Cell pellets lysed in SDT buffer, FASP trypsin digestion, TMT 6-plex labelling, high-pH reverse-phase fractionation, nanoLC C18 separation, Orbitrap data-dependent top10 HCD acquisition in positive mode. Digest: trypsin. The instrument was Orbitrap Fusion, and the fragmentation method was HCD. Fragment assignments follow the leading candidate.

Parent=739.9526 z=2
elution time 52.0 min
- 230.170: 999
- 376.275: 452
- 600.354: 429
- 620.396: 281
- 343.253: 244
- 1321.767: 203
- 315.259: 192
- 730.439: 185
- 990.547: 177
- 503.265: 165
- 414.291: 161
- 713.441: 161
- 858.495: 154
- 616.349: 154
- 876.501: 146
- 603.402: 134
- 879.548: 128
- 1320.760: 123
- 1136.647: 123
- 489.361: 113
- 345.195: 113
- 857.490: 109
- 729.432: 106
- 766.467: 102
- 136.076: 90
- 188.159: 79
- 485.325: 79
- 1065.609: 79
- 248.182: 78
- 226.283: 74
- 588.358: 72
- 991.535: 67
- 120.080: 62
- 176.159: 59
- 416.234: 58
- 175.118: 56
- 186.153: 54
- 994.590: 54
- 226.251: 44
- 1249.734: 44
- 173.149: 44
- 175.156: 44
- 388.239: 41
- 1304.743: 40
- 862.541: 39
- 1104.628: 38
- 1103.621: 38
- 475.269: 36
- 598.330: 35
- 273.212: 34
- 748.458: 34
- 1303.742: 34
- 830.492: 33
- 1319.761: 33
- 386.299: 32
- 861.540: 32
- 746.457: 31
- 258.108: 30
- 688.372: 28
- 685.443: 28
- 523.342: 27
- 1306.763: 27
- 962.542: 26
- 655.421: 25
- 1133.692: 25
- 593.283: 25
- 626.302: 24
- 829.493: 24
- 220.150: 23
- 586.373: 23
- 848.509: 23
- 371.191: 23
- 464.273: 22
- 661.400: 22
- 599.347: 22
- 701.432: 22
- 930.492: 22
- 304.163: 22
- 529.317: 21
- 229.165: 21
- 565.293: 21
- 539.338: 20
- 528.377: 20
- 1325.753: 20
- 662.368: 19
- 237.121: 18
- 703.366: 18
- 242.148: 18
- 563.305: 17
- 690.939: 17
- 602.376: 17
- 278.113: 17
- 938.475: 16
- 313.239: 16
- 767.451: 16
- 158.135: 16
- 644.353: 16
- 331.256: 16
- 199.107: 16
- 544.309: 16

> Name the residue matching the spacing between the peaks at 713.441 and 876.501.
The two peaks differ by 163.060; this matches tyrosine (Y), residue mass 163.063.

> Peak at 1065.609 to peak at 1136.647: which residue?
For a gap of 71.038, the match is alanine (A), with residue mass 71.037.

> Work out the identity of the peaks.
immonium Y 136.08; tag ion 230.17; AAD internal 258.11; YN internal 278.11; a1+ 315.26; b1+ 343.25; AADL internal 371.19; y1+ 376.28; a2+ 386.30; b2+ 414.29; b3+ 485.33; y2+ 489.36; y3-NH3+ 586.37; b4+ 600.35; y3+ 603.40; a5+ 685.44; b5+ 713.44; y4-H2O+ 748.46; y4+ 766.47; a6+ 848.51; b6-H2O+ 858.50; b6+ 876.50; y5+ 879.55; b7+ 990.55; y6+ 994.59; y7+ 1065.61; b8+ 1103.62; b8+ isotope 1104.63; y8+ 1136.65

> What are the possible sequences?
1. [TMT6plex]-LAADLYNIK[TMT6plex] 99%